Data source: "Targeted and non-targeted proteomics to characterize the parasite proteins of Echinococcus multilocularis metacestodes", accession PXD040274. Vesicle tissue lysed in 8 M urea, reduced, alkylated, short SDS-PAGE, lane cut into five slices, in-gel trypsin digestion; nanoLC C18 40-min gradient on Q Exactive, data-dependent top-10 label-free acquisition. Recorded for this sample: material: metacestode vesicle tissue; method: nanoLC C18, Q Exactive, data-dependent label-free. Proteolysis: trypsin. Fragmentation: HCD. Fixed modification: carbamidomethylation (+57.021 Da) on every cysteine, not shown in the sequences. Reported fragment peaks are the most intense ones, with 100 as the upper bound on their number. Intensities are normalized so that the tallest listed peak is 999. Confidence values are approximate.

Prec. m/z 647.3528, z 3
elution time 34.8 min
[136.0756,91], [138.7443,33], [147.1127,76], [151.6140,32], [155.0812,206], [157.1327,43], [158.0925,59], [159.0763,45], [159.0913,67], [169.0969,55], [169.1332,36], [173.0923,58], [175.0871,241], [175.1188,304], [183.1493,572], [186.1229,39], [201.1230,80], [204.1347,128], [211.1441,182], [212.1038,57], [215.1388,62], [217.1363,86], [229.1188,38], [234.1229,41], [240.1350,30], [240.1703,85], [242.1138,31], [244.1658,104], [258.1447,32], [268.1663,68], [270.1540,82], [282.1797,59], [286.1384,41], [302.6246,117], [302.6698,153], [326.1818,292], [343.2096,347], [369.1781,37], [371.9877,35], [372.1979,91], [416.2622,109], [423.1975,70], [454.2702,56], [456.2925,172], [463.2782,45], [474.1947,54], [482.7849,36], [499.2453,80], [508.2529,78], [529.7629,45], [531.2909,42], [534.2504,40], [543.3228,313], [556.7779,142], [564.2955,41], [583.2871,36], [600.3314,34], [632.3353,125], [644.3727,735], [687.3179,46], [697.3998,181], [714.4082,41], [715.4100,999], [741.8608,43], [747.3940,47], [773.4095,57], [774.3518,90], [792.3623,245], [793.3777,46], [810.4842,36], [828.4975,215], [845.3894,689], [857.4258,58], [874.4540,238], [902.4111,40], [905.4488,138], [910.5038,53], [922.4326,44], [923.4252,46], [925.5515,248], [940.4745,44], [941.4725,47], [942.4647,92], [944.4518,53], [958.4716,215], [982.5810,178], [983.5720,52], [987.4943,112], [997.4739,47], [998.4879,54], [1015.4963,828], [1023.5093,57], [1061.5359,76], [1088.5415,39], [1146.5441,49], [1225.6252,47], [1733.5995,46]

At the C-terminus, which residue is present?
That is arginine (R).

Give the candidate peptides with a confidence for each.
ASGRPNFDLGPIATSIPAR
Assignment confidence: confident

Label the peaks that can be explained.
155.0812 (GP internal) | 158.0925 (y(1)-NH3) | 159.0763 (b(2)) | 169.0969 (PA internal) | 173.0923 (AT internal) | 175.1188 (y(1)) | 183.1493 (PI-CO internal) | 201.1230 (SI internal) | 211.1441 (PI internal) | 212.1038 (PN internal) | 229.1188 (DL internal) | 268.1663 (LGP internal) | 282.1797 (PIA internal) | 286.1384 (DLG internal) | 326.1818 (y(3)-NH3) | 343.2096 (y(3)) | 372.1979 (b(4)) | 423.1975 (b(8) 2+) | 454.2702 (y(9)-H2O 2+) | 456.2925 (y(4)) | 463.2782 (y(9) 2+) | 474.1947 (PNFD internal) | 482.7849 (y(10)-H2O 2+) | 499.2453 (b(10)-H2O 2+) | 508.2529 (b(10) 2+) | 543.3228 (y(5)) | 556.7779 (b(11) 2+) | 583.2871 (b(6)) | 644.3727 (y(6)) | 697.3998 (y(7)-H2O) | 715.4100 (y(7)) | 810.4842 (y(8)-H2O) | 828.4975 (y(8)) | 845.3894 (b(8)) | 874.4540 (b(18)-H2O 2+) | 925.5515 (y(9)) | 940.4745 (b(9)-H2O) | 941.4725 (b(9)-H2O iso1) | 958.4716 (b(9)) | 982.5810 (y(10)) | 987.4943 (a(10)) | 997.4739 (b(10)-H2O) | 1015.4963 (b(10)) | 1225.6252 (b(12))